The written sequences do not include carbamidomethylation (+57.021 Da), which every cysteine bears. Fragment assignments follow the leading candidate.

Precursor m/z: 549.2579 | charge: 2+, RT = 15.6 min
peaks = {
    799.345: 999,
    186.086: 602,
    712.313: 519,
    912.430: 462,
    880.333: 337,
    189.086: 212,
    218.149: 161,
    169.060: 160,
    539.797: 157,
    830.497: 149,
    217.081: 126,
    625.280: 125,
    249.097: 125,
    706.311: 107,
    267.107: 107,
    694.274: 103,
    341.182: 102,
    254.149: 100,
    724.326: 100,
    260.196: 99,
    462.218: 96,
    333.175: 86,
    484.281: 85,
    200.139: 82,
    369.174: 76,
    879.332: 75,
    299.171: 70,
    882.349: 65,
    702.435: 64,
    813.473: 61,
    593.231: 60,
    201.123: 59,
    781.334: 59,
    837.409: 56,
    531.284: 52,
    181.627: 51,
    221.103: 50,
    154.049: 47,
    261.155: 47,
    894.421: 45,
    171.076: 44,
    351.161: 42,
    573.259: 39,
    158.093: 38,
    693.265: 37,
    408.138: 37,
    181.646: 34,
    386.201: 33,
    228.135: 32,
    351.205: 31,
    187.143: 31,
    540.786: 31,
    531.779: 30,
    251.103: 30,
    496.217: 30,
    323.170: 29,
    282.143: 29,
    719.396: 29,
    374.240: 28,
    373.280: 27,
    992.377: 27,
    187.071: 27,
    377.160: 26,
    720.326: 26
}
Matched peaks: 218.149 (y2) | 333.175 (y3) | 462.218 (y4) | 625.280 (y5) | 712.313 (y6) | 799.345 (y7) | 912.430 (y8) | 186.086 (b2) | 299.171 (b3) | 386.201 (b4) | 200.139 (y2-H2O) | 201.123 (y2-NH3) | 781.334 (y7-H2O) | 894.421 (y8-H2O) | 169.060 (b2-NH3) | 282.143 (b3-NH3) | 369.174 (b4-NH3) | 158.093 (a2) | 187.071 (internal DA) | 228.135 (internal NL) | 251.103 (internal SY) | 408.138 (internal YED)
Assignment: ANLSSYEDAK - 0.99
PTMs: none
Chemical formula: C46H72N12O19
Monoisotopic mass: 1096.5037 Da
Precursor error: -2.2 ppm
Taxon: Saccharomyces cerevisiae
Order not fixed by the main ion series: A1-N2, A9-K10
Looks chimeric with: EHQSELIIK, charge 2, m/z 548.80; its peaks: 260.196 (y2) | 267.107 (b2) | 373.280 (y3) | 702.435 (y6) | 724.326 (b6) | 830.497 (y7) | 837.409 (b7)

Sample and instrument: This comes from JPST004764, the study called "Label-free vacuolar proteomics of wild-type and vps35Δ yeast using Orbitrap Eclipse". The sample under study is from Saccharomyces cerevisiae. Vacuole isolation from stationary-phase cells; digestion with the Preomics iST kit; label-free DDA on an Orbitrap Eclipse with FAIMS (-45/-65 V); Proteome Discoverer search against UniProt yeast, 1% FDR. The sample: strain: BY4741; material: isolated vacuoles; genotype: vps35 deletion; time: stationary phase. Enzyme: trypsin. Acquired on Orbitrap Eclipse with HCD.